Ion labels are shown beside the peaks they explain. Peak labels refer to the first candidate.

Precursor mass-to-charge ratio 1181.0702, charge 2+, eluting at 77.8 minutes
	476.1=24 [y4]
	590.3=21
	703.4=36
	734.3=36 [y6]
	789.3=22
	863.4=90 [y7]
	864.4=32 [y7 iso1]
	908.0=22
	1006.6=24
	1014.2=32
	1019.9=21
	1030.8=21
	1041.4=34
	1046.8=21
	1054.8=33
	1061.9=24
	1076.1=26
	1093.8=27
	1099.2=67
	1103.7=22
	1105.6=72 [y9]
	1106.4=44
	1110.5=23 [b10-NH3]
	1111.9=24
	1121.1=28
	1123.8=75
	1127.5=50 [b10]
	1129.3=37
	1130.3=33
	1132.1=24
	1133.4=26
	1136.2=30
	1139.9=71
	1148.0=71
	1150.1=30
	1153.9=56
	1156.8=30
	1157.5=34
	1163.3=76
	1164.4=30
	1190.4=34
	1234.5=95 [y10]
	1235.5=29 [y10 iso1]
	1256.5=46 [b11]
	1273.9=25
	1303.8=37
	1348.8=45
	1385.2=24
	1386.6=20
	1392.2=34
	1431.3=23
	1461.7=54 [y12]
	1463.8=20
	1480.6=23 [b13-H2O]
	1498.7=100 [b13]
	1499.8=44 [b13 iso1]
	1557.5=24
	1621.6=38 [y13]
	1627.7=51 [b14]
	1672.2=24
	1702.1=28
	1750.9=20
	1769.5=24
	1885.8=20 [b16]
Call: GVIVLEEC[Carbamidomethyl]NLEEIEEEELSK
Confidence: 0.99
Alternative assignments: none
PTMs: carbamidomethylation on C8; Elemental formula: C100H165N23O40S; Mass error: -2.0 ppm; Share of listed intensity explained: 35%; Precursor neutral mass: 2360.126 Da; Residues whose order the peaks leave open: G1-E7, N9-L10, E12-I13, E17-K20

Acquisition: Proteolysis was carried out with trypsin. Fragmented using CID. Fragments were measured at unit resolution, so match them within 0.5 m/z.